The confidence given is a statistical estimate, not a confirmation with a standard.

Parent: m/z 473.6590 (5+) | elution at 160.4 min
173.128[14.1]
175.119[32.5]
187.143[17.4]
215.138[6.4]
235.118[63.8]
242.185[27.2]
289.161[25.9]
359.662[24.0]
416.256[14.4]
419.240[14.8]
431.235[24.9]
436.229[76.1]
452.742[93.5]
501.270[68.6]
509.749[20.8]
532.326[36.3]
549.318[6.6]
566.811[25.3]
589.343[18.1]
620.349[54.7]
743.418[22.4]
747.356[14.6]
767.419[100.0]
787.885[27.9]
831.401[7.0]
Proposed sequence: LKPLAHIGPGSEYPHFALFNR
Match confidence: 90%
Modifications: none
Formula: C112H166N30O27
Calculated mass: 2363.2539 Da
Precursor mass error: +2.0 ppm
Bonds covered: 9 of 20
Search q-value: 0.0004
Protein: Uncharacterized protein (PP_5521, A0A140FW75)
Protein positions: 286-306
Species: Pseudomonas putida
Neutral mass: 2363.259 Da
Residues the ladder does not order: L1-K2, P3-Y13
Ion assignments: y1+ +R (175.119) | y2+ +N (289.161) | y3+ +F (436.229) | y4+ +L (549.318) | y5+ +A (620.349) | y6+ +F (767.419) | y7++ +H (452.742) | y8++ +P (501.270) | b2+ +LK (242.185) | y14-NH3++ (787.885) | internal-PH (235.118) | internal-PLAH (419.240) | internal-PLAHI (532.326) | internal-PLAHIG (589.343)

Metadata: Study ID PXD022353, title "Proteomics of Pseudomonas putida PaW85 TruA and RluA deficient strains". Source species: Pseudomonas putida KT2440. Sample conditions: strain: PaW85 (KT2440 isogenic); material: whole cells; genotype: wild type; medium: M9 glucose + casamino acids; time: mid-log phase. Proteins were cut into peptides with trypsin. Mass spectrometer: LTQ Orbitrap XL.